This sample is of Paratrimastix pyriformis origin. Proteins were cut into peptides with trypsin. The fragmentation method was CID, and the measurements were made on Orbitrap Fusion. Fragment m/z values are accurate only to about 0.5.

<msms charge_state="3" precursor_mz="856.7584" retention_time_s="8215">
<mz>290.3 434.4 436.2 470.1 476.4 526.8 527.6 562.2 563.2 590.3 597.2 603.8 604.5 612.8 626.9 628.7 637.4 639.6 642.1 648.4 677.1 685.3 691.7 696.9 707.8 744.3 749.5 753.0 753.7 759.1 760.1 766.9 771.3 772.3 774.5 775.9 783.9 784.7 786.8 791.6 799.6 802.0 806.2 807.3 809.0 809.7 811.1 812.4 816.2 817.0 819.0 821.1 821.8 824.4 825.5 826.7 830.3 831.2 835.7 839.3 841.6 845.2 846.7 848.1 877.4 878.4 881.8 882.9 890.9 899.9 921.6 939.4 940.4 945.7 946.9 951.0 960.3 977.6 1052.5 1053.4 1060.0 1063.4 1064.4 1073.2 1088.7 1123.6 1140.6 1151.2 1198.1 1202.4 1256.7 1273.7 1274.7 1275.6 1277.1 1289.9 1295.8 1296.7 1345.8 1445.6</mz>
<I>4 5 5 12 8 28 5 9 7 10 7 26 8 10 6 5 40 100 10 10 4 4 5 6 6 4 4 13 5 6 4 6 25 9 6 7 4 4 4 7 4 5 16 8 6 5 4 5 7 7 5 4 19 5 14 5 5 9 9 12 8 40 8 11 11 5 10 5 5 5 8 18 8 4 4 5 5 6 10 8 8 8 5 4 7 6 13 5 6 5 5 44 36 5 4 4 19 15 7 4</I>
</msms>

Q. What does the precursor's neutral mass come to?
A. 2567.253 Da, the result of (m/z minus 1.00728) times 3.

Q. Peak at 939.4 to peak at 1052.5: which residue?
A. The difference is 113.1, which corresponds to leucine or isoleucine (L/I), residue mass 113.1.

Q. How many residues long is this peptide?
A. The peptide is 21 residues long.

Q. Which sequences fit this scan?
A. (+229.16)-DPAEEPAIATAPLWAESNWDR (0.99)

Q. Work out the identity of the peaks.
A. 526.8: b8(2+), 562.2: b9(2+), 590.3: y4, 603.8: b10-H2O(2+), 612.8: b10(2+), 637.4: y10(2+), 639.6: b11-H2O(2+), 642.1: b4, 648.4: b11(2+), 771.3: b5, 772.3: b5 M+1, 806.2: y6, 807.3: y6 M+1, 846.7: b14(2+), 877.4: y7, 878.4: y7 M+1, 881.8: b15(2+), 921.6: b7-H2O, 939.4: b7, 940.4: b7 M+1, 1052.5: b8, 1053.4: b8 M+1, 1063.4: y8, 1064.4: y8 M+1, 1123.6: b9, 1273.7: y10, 1274.7: y10 M+1, 1295.8: b11, 1296.7: b11 M+1, 1445.6: y12

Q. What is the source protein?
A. Nicastrin (PAPYR_5294, A0ABQ8UHS9), residues 578 to 598.

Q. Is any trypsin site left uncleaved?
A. Count: 0.